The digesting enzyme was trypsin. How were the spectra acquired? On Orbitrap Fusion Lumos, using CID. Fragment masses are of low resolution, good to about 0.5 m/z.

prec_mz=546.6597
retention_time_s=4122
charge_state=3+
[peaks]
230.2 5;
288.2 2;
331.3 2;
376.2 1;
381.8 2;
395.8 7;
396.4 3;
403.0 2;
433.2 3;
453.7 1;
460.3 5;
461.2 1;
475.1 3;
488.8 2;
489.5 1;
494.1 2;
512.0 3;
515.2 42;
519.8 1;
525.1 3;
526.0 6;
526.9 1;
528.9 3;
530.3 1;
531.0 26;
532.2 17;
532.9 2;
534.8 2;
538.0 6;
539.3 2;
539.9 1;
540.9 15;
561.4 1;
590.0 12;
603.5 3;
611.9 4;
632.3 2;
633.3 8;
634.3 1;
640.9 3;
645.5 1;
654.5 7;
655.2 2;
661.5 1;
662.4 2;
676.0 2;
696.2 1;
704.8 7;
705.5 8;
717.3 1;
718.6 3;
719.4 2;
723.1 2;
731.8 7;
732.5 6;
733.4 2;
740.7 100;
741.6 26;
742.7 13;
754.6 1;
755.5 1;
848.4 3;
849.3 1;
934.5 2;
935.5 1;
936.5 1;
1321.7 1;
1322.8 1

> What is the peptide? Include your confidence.
[TMT6plex]-TETTGEK[TMT6plex]GK[TMT6plex]
Assignment confidence: 99%

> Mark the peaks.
{"395.8": "y3 2+", "433.2": "y2", "488.8": "y5 2+", "539.3": "y6 2+", "540.9": "parent-H2O 3+", "590.0": "y7 2+", "603.5": "b7 2+", "654.5": "y8 2+", "848.4": "b6", "849.3": "b6 M+1"}

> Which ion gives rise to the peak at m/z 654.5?
The identity of the m/z 654.5 peak is y8 2+: the last 8 residues (ETTGEKGK), charge 2+.

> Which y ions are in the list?
y2, y3, y5, y6, y7 and y8.

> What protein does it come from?
Guanylate cyclase soluble subunit beta-1 (Gucy1b1, P20595), residues 553 to 561.

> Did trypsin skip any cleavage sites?
Yes; the enzyme missed 1, after K7.